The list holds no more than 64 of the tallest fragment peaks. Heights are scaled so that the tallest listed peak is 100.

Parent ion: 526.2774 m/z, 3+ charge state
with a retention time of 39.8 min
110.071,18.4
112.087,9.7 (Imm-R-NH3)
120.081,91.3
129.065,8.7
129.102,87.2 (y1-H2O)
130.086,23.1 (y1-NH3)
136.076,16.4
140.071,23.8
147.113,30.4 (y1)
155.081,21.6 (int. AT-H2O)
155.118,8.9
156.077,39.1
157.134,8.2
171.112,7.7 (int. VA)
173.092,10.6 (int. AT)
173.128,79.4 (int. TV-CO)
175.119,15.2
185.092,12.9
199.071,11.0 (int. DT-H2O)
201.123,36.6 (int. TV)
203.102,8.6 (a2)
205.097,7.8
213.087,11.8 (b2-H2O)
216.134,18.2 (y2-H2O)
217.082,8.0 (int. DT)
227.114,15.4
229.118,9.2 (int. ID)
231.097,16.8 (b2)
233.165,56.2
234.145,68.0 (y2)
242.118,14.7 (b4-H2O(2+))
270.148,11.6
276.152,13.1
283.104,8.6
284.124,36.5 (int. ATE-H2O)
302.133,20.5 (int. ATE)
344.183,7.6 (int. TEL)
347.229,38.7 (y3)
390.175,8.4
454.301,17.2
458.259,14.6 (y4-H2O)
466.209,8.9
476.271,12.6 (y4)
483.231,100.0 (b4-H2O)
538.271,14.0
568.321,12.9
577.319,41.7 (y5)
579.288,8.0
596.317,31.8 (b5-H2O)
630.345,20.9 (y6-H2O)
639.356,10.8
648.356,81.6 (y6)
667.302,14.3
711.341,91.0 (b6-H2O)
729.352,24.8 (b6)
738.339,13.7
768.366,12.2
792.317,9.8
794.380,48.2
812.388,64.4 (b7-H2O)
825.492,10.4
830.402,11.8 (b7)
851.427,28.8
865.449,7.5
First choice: ETNRIDTVATELSK (high)
PTMs: none | Formula: C65H113N19O26 | Theoretical neutral mass: 1575.8104 Da | Precursor mass error: -0.0 ppm | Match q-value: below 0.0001 | Protein: 3-phosphoshikimate 1-carboxyvinyltransferase (aroA, A0A0B6AIK1) | Taxon: Priestia megaterium | Measured neutral mass: 1575.810 Da | Order taken from the database: E1-T2, N3-D6

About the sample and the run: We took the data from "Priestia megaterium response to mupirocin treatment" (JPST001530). Species: Priestia megaterium NBRC 15308 = ATCC 14581. Experimental condition: strain: NBRC 15308 (ATCC 14581). Digestion protease: trypsin. The instrument used was Q Exactive.